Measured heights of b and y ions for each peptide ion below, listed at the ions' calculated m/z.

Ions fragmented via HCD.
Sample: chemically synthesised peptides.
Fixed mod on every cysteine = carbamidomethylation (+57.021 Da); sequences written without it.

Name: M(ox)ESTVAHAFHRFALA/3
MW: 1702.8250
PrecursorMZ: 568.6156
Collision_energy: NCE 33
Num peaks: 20
203.139 120 y_2
277.085 230 b_2
357.706 80 y_6^2
364.117 70 b_3
386.668 40 b_7^2
431.240 40 y_7^2
466.759 110 y_8^2
535.288 440 y_9^2
570.807 340 y_10^2
577.346 140 y_5
620.341 240 y_11^2
635.271 60 b_6
670.865 310 y_12^2
714.381 999 y_13^2
751.354 50 b_13^2
778.902 170 y_14^2
861.473 470 y_7
932.510 480 y_8
1069.569 150 y_9
1140.606 80 y_10

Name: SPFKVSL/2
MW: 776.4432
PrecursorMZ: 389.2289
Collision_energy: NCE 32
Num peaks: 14
132.102 290 y_1
185.092 210 b_2
219.134 270 y_2
280.166 70 b_5^2
297.186 10 y_5^2
318.202 50 y_3
332.160 60 b_3
345.713 999 y_6^2
446.297 290 y_4
460.255 70 b_4
559.324 130 b_5
593.366 639 y_5
646.356 40 b_6
690.419 60 y_6

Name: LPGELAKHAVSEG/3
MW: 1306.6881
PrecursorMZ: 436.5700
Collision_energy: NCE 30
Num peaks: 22
205.082 110 y_2
211.144 160 b_2
268.166 40 b_3
292.114 290 y_3
391.182 30 y_4
397.208 270 b_4
423.745 50 b_8^2
456.251 60 y_9^2
459.264 160 b_9^2
508.798 110 b_10^2
510.292 40 b_5
520.772 40 y_10^2
549.283 390 y_11^2
552.314 120 b_11^2
597.809 999 y_12^2
599.278 100 y_6
616.835 50 b_12^2
727.373 90 y_7
798.410 130 y_8
911.495 70 y_9
1040.537 30 y_10
1097.559 80 y_11

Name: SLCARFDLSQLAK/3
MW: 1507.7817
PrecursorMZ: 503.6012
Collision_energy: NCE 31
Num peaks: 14
147.113 150 y_1
201.123 150 b_2
218.150 130 y_2
331.234 60 y_3
425.697 30 b_7^2
539.306 30 y_9^2
546.325 30 y_5
574.825 240 y_10^2
646.327 50 b_11^2
654.840 999 y_11^2
659.409 50 y_6
711.382 60 y_12^2
850.388 80 b_7
921.504 30 y_8

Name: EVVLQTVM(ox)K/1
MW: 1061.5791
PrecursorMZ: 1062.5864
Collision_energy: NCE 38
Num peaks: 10
147.113 70 y_1
229.118 999 b_2
294.148 470 y_2
328.187 909 b_3
393.217 120 y_3
441.271 200 b_4
494.264 110 y_4
569.329 60 b_5
670.377 70 b_6
735.407 40 y_6